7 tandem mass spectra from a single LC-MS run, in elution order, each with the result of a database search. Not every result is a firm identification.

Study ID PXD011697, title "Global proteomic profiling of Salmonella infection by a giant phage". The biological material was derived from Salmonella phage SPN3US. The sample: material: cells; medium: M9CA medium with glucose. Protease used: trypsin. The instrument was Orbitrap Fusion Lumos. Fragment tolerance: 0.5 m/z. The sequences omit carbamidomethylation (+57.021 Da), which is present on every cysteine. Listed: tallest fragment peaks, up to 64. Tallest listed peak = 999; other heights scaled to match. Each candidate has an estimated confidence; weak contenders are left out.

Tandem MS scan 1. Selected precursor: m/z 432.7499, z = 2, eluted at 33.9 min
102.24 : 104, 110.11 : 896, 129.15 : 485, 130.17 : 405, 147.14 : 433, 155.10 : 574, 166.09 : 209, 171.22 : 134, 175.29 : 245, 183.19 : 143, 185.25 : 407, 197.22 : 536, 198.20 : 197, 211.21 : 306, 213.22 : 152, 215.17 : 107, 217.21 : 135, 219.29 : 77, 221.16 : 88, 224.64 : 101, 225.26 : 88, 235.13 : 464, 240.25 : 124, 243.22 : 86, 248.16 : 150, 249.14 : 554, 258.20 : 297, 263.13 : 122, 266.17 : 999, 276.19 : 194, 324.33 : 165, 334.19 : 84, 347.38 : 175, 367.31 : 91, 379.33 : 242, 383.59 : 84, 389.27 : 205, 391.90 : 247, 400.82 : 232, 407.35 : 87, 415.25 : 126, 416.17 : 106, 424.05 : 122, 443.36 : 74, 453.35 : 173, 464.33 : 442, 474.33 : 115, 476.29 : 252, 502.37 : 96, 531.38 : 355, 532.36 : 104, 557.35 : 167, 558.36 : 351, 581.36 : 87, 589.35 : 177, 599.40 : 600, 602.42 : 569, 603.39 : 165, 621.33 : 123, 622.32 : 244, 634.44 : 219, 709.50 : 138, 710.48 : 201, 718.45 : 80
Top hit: HQPLLEK (confidence 99%)
Precursor error: -1.4 ppm
Neutral mass: 863.485 Da
Peaks accounted for: 266.17 (b2), 599.40 (y5), 249.14 (b2-NH3), 129.15 (y1-H2O), 147.14 (y1), 258.20 (y2-H2O), 476.29 (b4), 389.27 (y3), 276.19 (y2), 589.35 (b5), 248.16 (b2-H2O), 424.05 (precursor-H2O++), 502.37 (y4), 718.45 (b6)

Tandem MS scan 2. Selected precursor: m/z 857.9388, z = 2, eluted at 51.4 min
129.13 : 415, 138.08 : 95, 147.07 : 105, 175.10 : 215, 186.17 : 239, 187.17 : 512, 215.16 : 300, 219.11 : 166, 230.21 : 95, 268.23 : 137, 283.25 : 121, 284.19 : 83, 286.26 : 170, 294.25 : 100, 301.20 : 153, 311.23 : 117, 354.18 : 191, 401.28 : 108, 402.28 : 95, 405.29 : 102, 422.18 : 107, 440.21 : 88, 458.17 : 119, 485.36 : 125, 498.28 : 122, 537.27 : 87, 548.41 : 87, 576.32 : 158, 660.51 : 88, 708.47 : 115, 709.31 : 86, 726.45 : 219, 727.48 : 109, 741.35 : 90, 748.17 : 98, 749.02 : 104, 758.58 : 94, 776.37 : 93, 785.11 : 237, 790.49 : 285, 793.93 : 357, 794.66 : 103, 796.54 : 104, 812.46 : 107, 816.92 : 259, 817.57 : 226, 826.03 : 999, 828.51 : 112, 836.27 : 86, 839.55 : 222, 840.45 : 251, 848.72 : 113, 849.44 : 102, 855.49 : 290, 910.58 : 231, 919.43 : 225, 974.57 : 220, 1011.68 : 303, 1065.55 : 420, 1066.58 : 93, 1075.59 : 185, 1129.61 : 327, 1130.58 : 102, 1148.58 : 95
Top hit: AM(ox)IGNHTAIGAIM(ox)VQR (confidence 90%)
Precursor error: -1.4 ppm
Neutral mass: 1713.863 Da
Peaks accounted for: 790.49 (y7), 974.57 (y9), 175.10 (y1), 1075.59 (y10), 219.11 (b2), 812.46 (b8), 749.02 (y14++), 1148.58 (b12-H2O), 402.28 (y3), 741.35 (b7)

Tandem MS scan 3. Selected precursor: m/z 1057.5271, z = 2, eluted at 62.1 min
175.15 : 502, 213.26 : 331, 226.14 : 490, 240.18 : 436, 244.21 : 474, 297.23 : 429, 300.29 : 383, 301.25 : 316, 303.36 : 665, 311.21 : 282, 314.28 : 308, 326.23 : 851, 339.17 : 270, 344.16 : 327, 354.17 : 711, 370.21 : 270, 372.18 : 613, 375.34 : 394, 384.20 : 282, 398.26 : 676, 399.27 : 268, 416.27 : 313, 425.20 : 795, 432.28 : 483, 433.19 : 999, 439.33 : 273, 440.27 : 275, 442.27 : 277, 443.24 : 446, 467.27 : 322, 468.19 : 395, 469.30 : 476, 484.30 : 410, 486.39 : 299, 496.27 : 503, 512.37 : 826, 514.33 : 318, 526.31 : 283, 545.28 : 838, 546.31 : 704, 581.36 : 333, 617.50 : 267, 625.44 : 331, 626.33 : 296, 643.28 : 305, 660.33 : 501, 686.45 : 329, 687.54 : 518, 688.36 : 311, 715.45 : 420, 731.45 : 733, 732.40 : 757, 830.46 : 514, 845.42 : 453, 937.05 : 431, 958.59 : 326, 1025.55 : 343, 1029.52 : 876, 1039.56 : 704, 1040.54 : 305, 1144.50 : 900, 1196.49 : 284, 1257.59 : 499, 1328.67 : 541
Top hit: AATAGAANSAALDAQVADIEQR (confidence 99%)
Precursor error: -0.2 ppm
Neutral mass: 2113.040 Da
Peaks accounted for: 1144.50 (y10), 1029.52 (y9), 545.28 (y4), 425.20 (b6-H2O), 731.45 (y6), 354.17 (b5-H2O), 372.18 (b5), 1328.67 (y12), 830.46 (y7), 496.27 (b7-H2O), 175.15 (y1), 660.33 (y5), 1257.59 (y11), 226.14 (b3-H2O), 432.28 (y3), 244.21 (b3), 443.24 (b6), 715.45 (b9), 958.59 (y8), 514.33 (b7), 486.39 (a7)

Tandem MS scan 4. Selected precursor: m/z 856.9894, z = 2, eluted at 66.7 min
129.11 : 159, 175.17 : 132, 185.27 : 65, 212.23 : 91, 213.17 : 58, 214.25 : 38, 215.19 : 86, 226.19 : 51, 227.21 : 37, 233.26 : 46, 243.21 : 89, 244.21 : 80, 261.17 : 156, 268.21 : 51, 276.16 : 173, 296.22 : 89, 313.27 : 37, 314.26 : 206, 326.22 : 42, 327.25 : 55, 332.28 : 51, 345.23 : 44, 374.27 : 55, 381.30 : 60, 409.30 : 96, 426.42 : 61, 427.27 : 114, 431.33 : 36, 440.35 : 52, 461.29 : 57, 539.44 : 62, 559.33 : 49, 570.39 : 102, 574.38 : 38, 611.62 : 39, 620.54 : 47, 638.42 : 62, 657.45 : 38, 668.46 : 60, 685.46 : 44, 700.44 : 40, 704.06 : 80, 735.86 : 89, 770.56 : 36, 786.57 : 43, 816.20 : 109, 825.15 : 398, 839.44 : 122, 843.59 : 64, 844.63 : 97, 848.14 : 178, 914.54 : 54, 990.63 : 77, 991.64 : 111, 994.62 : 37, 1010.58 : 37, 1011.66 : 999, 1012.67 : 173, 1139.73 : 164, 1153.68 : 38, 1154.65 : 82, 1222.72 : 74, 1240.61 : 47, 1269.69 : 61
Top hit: EIALM(ox)KPGSLLINAAR (confidence 99%)
Precursor error: -0.7 ppm
Neutral mass: 1711.964 Da
Peaks accounted for: 1011.66 (y10), 314.26 (b3), 848.14 (precursor-H2O++), 1012.67 (y10 isotope), 1139.73 (y11), 175.17 (y1), 839.44 (b8-NH3), 427.27 (b4), 570.39 (y11++), 409.30 (b4-H2O), 243.21 (b2), 296.22 (b3-H2O), 735.86 (y14++), 215.19 (a2), 1269.69 (y12-NH3), 914.54 (y9), 226.19 (b2-NH3), 685.46 (b6-NH3), 700.44 (y13++), 657.45 (y6), 574.38 (b5), 994.62 (y10-NH3), 770.56 (y7), 431.33 (y4)

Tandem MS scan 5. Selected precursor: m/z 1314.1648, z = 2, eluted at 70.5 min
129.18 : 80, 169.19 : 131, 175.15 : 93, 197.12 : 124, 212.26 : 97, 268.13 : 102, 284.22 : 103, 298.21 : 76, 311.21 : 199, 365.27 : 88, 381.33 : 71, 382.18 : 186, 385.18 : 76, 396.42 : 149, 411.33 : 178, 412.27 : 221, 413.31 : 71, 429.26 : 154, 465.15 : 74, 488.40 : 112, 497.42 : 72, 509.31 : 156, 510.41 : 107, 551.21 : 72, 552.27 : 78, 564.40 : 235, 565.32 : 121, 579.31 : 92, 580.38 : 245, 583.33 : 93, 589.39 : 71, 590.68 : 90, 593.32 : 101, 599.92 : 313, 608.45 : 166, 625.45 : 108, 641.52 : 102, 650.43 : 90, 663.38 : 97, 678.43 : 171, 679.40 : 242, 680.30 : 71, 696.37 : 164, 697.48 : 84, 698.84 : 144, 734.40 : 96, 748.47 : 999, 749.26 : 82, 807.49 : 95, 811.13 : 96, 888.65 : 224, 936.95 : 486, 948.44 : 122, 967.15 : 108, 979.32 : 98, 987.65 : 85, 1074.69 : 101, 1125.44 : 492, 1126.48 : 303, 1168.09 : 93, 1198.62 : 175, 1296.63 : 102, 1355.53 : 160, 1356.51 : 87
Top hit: QSVNPVAPGEPIVTLPGNTTTYEDK (confidence 60%)
Neutral mass: 2626.315 Da
Peaks accounted for: 1125.44 (y10), 1126.48 (y10 isotope), 679.40 (b7-NH3), 412.27 (b4-NH3), 411.33 (b4-H2O), 678.43 (b7-H2O), 608.45 (b6-NH3), 696.37 (b7), 509.31 (b5-NH3), 429.26 (b4), 625.45 (b6), 979.32 (b10), 697.48 (b7 isotope), 129.18 (y1-H2O), 298.21 (b3-NH3), 413.31 (b4-NH3 isotope), 680.30 (b7-NH3 isotope)

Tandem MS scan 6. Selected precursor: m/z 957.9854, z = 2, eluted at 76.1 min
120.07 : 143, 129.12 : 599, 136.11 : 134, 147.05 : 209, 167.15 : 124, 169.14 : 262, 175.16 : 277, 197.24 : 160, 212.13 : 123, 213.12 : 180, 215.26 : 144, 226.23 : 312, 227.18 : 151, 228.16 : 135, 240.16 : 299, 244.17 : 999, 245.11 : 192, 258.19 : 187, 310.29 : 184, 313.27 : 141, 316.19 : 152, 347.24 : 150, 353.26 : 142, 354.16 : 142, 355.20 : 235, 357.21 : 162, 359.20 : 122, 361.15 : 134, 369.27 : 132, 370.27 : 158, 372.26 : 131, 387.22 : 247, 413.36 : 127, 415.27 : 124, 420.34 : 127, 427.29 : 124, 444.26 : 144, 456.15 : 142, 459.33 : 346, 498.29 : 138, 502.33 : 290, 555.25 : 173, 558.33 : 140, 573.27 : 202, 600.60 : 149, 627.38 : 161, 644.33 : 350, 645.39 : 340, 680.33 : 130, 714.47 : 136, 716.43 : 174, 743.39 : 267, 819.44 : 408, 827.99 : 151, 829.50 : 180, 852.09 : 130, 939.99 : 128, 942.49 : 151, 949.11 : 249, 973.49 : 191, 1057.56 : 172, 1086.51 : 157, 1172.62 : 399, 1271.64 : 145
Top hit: KEEDAAVDDLLASVSQPK (confidence 99%)
Precursor error: -1.0 ppm
Neutral mass: 1913.956 Da
Peaks accounted for: 244.17 (y2), 129.12 (y1-H2O), 1172.62 (y11), 644.33 (b6), 459.33 (y4), 645.39 (y6), 226.23 (y2-H2O), 240.16 (b2-H2O), 502.33 (b4), 743.39 (b7), 949.11 (precursor-H2O++), 387.22 (b3), 355.20 (y3-NH3), 147.05 (y1), 573.27 (b5), 973.49 (b9), 258.19 (b2), 829.50 (y8), 716.43 (y7), 555.25 (b5-H2O), 1057.56 (y10), 370.27 (b3-NH3), 1086.51 (b10), 942.49 (y9), 1271.64 (y12), 354.16 (y3-H2O), 558.33 (y5), 369.27 (b3-H2O), 372.26 (y3), 359.20 (a3)

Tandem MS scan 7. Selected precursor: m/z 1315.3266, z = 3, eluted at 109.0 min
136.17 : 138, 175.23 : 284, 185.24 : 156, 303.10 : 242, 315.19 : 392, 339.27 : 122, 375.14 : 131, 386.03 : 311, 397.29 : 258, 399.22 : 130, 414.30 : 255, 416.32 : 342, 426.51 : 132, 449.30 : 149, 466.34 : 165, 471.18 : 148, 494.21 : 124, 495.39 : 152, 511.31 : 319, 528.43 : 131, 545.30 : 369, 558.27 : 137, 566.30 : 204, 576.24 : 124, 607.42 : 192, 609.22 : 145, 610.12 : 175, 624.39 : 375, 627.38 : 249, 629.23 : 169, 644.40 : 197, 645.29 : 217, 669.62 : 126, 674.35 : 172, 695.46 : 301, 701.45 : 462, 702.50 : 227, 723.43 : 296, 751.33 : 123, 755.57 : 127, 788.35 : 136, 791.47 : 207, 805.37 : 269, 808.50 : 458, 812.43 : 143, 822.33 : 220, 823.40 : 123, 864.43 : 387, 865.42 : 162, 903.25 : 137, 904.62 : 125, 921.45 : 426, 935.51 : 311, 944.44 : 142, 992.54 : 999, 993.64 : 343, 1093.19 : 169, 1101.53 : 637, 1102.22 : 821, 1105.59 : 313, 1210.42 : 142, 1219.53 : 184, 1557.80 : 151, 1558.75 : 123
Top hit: YALDNNMPGLENLALIPGCVGSSPIQNIGAYGVELQR (confidence 90%)
Precursor error: -0.7 ppm
Neutral mass: 3942.958 Da
Peaks accounted for: 992.54 (y9), 1101.53 (y21++), 701.45 (y6), 864.43 (y7), 545.30 (y4), 993.64 (y9 isotope), 416.32 (y3), 1105.59 (y10), 935.51 (y8), 723.43 (b13++), 175.23 (y1), 805.37 (b7-NH3), 627.38 (y5-NH3), 303.10 (y2), 702.50 (y6 isotope), 822.33 (b7), 644.40 (y5), 1219.53 (y11), 674.35 (y12++ or b6-NH3), 865.42 (y7 isotope), 1557.80 (y14), 944.44 (y18++), 136.17 (imm. Y), 399.22 (y3-NH3), 823.40 (b7 isotope), 1558.75 (y14 isotope)